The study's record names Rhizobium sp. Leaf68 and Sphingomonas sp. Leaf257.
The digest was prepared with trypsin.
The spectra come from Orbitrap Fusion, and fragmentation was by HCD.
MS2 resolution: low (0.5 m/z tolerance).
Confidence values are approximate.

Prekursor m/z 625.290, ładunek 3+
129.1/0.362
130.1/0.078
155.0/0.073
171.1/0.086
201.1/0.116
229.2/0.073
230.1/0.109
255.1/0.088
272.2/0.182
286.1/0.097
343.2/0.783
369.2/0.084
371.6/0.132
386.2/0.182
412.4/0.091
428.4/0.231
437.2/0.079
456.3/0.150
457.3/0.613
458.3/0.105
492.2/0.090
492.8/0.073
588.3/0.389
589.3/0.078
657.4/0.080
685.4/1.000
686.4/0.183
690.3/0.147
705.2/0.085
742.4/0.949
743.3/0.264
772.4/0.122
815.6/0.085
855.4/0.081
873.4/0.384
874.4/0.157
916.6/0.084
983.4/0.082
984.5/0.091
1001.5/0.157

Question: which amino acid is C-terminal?
Arginine, R.

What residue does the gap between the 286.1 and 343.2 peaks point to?
Subtraction gives 57.1, which matches the residue mass of glycine (G) (57.0).

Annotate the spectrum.
y_2 +PR	272.2
y_3 +N	386.2
y_4 +A	457.3
y_4++	229.2
y_5 +M	588.3
y_6 +P	685.4
y_7 +G	742.4
b_2 +IG	171.1
b_3 +D	286.1
b_4 +G	343.2
b_5 +L	456.3
b_8 +SND	772.4
y_2-NH3	255.1
y_3-NH3	369.2
b_10-H2O++ or y_9-H2O++	492.2
b_9-H2O or y_8-H2O	855.4
y_8 or b_9	873.4
y_9 or b_10	1001.5
y_4 iso1	458.3
y_5 iso1	589.3
y_6 iso1	686.4
y_7 iso1	743.3

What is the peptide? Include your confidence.
IGDGLSNDTQMGPMANPR (near certain, 99%)

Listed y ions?
y2, y3, y4, y5, y6 and y7.

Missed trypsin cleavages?
Count: 0.